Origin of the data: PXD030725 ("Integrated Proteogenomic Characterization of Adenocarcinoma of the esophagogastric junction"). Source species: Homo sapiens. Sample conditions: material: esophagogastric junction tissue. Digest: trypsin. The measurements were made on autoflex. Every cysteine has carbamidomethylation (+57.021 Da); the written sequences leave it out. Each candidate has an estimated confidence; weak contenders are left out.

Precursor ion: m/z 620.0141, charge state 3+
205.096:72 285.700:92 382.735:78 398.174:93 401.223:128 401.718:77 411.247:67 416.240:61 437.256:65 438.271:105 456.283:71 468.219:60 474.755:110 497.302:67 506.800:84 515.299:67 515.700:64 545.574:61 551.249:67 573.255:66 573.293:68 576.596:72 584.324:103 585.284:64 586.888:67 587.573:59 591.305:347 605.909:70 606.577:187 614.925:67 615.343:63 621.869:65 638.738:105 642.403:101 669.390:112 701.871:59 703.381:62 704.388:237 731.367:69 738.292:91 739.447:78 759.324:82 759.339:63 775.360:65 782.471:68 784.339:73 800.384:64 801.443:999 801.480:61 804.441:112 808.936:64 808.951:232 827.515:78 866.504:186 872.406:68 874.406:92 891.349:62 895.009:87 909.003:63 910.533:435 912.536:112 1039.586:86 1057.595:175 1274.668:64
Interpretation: AGLTLKPQTFPLTVTDR
Match confidence: 0.90
Modified residues: none
Formula: C84H140N22O25
Calculated mass: 1857.0360 Da
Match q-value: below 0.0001
Precursor neutral mass: 1857.020 Da
Ions assigned:
205.096 72 ?
285.700 92 ?
382.735 78 ?
398.174 93 ?
401.223 128 y7(2+)
401.718 77 ?
411.247 67 ?
416.240 61 ?
437.256 65 ?
438.271 105 b5-H2O
456.283 71 b5
468.219 60 ?
474.755 110 y8(2+)
497.302 67 ?
506.800 84 ?
515.299 67 ?
515.700 64 ?
545.574 61 ?
551.249 67 ?
573.255 66 ?
573.293 68 y5-H2O
576.596 72 ?
584.324 103 ?
585.284 64 ?
586.888 67 ?
587.573 59 ?
591.305 347 y5
605.909 70 ?
606.577 187 ?
614.925 67 ?
615.343 63 ?
621.869 65 ?
638.738 105 ?
642.403 101 ?
669.390 112 ?
701.871 59 ?
703.381 62 ?
704.388 237 y6
731.367 69 ?
738.292 91 ?
739.447 78 ?
759.324 82 ?
759.339 63 ?
775.360 65 ?
782.471 68 ?
784.339 73 ?
800.384 64 ?
801.443 999 y7
801.480 61 ?
804.441 112 ?
808.936 64 ?
808.951 232 y14(2+)
827.515 78 ?
866.504 186 ?
872.406 68 ?
874.406 92 ?
891.349 62 ?
895.009 87 ?
909.003 63 ?
910.533 435 b9
912.536 112 ?
1039.586 86 b10-H2O
1057.595 175 b10
1274.668 64 y11